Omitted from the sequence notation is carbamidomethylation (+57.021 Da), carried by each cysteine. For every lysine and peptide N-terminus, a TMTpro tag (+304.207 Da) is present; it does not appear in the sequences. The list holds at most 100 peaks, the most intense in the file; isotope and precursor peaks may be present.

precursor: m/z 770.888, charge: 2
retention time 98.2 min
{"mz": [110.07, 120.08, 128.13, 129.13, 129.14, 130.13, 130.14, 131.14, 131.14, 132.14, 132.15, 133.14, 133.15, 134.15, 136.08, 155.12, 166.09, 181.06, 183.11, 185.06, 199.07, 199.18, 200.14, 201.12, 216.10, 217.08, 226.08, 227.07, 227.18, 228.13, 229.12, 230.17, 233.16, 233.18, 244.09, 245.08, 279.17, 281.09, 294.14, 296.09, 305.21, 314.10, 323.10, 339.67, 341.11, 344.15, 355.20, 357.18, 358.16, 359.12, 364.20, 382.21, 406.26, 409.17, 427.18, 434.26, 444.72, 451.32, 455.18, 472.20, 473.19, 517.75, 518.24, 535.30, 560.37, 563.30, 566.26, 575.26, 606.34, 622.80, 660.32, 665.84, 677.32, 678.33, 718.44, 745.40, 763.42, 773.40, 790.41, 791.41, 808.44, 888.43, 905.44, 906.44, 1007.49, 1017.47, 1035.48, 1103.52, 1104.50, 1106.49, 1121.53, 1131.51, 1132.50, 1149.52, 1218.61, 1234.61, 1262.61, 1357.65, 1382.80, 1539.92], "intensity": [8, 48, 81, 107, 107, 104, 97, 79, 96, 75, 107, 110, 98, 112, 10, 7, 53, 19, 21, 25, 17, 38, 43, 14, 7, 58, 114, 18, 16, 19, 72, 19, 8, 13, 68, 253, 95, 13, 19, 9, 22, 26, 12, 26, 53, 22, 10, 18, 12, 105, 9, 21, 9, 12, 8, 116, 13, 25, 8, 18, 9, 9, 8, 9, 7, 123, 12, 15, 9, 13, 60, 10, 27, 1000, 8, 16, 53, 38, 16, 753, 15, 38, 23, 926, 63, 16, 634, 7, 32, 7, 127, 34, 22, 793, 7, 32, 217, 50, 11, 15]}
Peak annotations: y1 = 166.09, y2 = 279.17, b1 = 434.26, b2 = 563.30, b3 = 678.33, b4 = 791.41, b5 = 906.44, b6 = 1035.48, b7 = 1149.52, b8 = 1262.61, b3-H2O = 660.32, b4-H2O = 773.40, b5-H2O = 888.43, b6-H2O = 1017.47, b7-H2O = 1131.51, b7-NH3 = 1132.50, a1 = 406.26, a2 = 535.30, a4 = 763.42, a6 = 1007.49, a7 = 1121.53, a8 = 1234.61, internal LL-CO = 199.18, internal NL-CO = 200.14, internal DI-CO = 201.12, internal EN-CO = 216.10, internal ED-CO = 217.08, internal EN-H2O = 226.08, internal ED-H2O = 227.07, internal LL = 227.18, internal NL = 228.13, internal DI = 229.12, internal EN = 244.09, internal ED = 245.08, internal DEN-H2O = 341.11, internal DID = 344.15, internal ENL = 357.18, internal EDI = 358.16, internal DEN = 359.12, internal IDEN = 472.20, internal EDID = 473.19, imm(F) = 120.08, tag ion = 305.21, reporter = 128.13, reporter = 129.13, reporter = 129.14, reporter = 130.13, reporter = 130.14, reporter = 131.14, reporter = 131.14, reporter = 132.14, reporter = 132.15, reporter = 133.14, reporter = 133.15, reporter = 134.15
Suggested sequence: EEDIDENLLF (near certain, 99%)
Molecular formula: C62[13C]7H106N12[15N]2O25; Monoisotopic mass: 1539.7629 Da; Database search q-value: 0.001; Protein: SPARC-like protein 1 (Sparcl1, P24054); Organism: Rattus norvegicus; Measured neutral mass: 1539.761 Da; Order taken from the database: none

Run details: The sample derives from Rattus norvegicus. Digest: trypsin. The measurements were made on Q Exactive HF.